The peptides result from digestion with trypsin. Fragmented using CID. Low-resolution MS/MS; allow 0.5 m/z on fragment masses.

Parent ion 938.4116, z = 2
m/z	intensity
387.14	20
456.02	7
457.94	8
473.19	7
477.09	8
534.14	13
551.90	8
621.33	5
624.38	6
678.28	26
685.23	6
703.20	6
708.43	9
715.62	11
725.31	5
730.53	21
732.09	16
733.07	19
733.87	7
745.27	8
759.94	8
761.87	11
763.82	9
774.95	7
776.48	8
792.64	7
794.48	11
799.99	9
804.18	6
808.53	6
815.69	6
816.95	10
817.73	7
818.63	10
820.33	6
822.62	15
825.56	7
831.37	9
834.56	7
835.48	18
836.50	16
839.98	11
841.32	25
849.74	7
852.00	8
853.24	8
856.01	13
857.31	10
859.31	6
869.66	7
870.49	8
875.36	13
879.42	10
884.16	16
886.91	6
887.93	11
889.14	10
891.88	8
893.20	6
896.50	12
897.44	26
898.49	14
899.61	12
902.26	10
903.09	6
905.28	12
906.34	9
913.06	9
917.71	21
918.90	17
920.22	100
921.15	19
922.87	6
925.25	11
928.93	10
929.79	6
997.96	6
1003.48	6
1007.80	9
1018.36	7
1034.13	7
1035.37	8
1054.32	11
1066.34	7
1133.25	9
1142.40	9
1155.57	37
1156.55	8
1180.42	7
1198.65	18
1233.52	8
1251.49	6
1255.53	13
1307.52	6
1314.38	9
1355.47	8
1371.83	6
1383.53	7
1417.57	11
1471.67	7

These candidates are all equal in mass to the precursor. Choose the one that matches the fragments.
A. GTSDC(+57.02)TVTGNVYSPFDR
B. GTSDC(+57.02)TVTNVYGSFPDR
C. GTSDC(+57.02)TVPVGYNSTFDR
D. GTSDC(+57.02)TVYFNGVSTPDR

B

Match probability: 99%
Identified fragments:
1155.57 y10
678.28 y6
841.32 y7
387.14 y3
1255.53 b12
534.14 y4
1035.37 b10
1156.55 y10 isotope
1471.67 b14-18
1180.42 b11-18
1018.36 b10-17
703.20 b7-18
621.33 y5